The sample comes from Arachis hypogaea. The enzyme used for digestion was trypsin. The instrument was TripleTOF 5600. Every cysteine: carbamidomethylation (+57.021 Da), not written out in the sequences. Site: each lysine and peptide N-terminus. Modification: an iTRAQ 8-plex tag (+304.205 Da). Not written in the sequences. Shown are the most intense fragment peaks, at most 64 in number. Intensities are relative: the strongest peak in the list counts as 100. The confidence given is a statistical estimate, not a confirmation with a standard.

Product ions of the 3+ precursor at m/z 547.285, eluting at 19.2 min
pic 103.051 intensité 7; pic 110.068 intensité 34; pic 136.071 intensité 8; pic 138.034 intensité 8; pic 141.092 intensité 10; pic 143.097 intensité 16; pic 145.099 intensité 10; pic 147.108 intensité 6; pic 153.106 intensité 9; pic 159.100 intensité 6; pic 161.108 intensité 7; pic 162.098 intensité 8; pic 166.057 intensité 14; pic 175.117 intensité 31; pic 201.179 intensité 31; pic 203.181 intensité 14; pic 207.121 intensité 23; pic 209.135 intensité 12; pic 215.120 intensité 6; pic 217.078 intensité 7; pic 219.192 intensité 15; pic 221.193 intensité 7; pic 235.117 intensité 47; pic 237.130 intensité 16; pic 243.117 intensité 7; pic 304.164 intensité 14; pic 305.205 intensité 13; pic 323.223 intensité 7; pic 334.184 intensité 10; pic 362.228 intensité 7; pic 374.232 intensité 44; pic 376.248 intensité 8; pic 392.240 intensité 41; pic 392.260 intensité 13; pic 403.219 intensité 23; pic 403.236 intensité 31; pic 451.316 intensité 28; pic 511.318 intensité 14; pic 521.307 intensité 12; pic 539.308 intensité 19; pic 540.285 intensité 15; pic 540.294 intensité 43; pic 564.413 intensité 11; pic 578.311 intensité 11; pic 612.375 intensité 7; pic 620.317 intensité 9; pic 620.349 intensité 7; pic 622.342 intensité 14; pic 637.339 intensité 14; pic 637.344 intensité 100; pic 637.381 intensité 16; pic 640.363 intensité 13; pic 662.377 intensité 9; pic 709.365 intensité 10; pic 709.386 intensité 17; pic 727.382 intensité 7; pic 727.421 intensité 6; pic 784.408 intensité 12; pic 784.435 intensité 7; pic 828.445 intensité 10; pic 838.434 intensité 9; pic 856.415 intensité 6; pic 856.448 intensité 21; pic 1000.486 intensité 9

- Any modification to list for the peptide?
  No modifications to list.

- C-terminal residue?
  Residue: arginine (R).

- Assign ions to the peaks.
  175.117: y1 +R
304.164: y2 +E
403.236: y3 +V
540.285: y4 +H
637.344: y5 +P
784.408: y6 +F
1000.486: y8 +SE
392.240: b1 +S
539.308: b2 +F
640.363: b3 +T
727.382: b4 +S
856.448: b5 +E
620.317: y5-NH3
521.307: b2-H2O
622.342: b3-H2O
709.386: b4-H2O
838.434: b5-H2O
511.318: a2
612.375: a3
828.445: a5

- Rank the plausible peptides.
  SFTSEFPHVER
P(correct): 99%
Alternative assignments: nothing close

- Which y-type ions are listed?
  y1, y2, y3, y4, y5, y6 and y8.

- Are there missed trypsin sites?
  Zero.